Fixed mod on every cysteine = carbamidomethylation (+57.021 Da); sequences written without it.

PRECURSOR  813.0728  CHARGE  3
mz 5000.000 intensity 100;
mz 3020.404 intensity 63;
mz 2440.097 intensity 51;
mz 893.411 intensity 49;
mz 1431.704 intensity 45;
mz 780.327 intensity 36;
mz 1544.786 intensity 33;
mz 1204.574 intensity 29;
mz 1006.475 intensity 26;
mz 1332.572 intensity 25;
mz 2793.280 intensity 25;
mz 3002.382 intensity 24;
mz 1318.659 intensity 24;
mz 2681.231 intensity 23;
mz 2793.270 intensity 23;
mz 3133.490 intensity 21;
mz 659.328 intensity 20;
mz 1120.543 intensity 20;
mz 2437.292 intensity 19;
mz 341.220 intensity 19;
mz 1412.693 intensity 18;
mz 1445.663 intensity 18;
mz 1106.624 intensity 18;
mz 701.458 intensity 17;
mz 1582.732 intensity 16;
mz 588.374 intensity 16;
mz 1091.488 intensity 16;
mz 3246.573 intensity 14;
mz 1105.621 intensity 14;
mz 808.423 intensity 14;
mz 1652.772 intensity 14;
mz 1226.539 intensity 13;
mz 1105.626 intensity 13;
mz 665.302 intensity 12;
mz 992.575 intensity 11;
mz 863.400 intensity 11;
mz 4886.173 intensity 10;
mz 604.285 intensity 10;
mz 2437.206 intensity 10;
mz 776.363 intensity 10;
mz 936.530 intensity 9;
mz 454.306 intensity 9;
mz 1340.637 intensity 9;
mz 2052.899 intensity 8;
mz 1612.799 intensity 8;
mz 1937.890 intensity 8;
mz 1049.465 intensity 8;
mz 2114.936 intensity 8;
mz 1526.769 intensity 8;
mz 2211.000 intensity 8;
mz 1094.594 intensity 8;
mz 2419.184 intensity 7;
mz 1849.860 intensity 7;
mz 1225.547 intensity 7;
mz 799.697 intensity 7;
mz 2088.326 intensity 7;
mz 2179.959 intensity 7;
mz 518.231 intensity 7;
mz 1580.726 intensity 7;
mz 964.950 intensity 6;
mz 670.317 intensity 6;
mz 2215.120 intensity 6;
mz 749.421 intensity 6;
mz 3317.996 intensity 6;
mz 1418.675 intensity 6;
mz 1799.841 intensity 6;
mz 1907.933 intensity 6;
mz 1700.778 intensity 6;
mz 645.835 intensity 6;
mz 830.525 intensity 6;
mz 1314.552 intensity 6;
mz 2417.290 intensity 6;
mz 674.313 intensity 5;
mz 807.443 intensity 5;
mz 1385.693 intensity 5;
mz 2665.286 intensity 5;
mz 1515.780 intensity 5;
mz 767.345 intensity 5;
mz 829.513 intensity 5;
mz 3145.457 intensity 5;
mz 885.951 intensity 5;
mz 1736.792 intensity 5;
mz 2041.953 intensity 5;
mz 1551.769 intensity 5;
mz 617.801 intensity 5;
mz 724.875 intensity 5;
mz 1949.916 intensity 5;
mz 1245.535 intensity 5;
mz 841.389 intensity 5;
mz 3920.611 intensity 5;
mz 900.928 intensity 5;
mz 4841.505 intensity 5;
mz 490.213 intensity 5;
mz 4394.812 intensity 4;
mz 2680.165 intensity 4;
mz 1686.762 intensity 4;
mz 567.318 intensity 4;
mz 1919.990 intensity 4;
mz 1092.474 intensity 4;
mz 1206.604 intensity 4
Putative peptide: LPDKEETYDLLNILDFNNDR
How sure: high, 90%
Calculated monoisotopic mass: 2436.1809 Da
Precursor error: +6.4 ppm
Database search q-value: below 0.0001
Observed mass: 2436.197 Da
Fragment annotation: int. LLN 341.220, int. LLNI 454.306, y4 518.231, b11^2+ 659.328, y5 665.302, y6 780.327, y7 893.411, b9 1091.488, y9 1120.543, b10 1204.574, b12 1431.704, b13-H2O 1526.769, b13 1544.786

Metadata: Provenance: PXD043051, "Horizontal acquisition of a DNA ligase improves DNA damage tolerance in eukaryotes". This one is from Adineta vaga. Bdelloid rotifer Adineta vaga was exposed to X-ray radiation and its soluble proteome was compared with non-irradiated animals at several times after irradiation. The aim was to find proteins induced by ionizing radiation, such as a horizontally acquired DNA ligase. Sample details: material: whole animal soluble protein extract. Proteins were subjected to digestion with trypsin. Instrument: timsTOF Pro.